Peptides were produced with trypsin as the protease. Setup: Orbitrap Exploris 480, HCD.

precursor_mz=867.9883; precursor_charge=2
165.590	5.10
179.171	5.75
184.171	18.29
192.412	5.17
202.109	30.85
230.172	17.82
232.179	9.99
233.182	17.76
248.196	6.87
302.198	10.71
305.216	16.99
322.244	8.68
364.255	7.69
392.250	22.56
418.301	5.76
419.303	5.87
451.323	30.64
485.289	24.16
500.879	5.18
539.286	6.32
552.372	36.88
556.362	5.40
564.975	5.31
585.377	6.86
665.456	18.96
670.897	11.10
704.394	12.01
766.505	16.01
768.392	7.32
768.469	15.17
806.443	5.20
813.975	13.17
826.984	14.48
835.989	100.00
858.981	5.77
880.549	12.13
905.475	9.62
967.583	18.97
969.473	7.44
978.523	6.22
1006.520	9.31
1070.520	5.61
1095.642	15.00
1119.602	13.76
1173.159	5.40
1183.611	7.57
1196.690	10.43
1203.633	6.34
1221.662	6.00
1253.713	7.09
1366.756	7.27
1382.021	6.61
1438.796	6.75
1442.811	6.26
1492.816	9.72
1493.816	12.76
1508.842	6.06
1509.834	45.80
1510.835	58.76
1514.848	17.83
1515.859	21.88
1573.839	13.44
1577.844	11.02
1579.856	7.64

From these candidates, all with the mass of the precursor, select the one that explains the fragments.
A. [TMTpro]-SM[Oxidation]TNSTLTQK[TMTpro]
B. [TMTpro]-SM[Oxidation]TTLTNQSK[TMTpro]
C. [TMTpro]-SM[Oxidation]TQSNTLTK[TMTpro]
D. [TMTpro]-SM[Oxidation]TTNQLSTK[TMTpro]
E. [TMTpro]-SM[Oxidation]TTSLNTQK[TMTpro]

C, that is, [TMTpro]-SM[Oxidation]TQSNTLTK[TMTpro].

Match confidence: very high, 99%
Labelled peaks: {"tag ion": 305.216, "a1+": 364.255, "b1+": 392.250, "y1+": 451.323, "b2+": 539.286, "y2+": 552.372, "y3+": 665.456, "b4-CH4SO+": 704.394, "y4+": 766.505, "b4+": 768.392, "precursor-CH4SO++": 835.989, "precursor-H2O++": 858.981, "y5+": 880.549, "b6-CH4SO+": 905.475, "y6+": 967.583, "b6+": 969.473, "b7-CH4SO+": 1006.520, "b7+": 1070.520, "y7+": 1095.642, "b8-CH4SO+": 1119.602, "b8+": 1183.611, "y8+": 1196.690}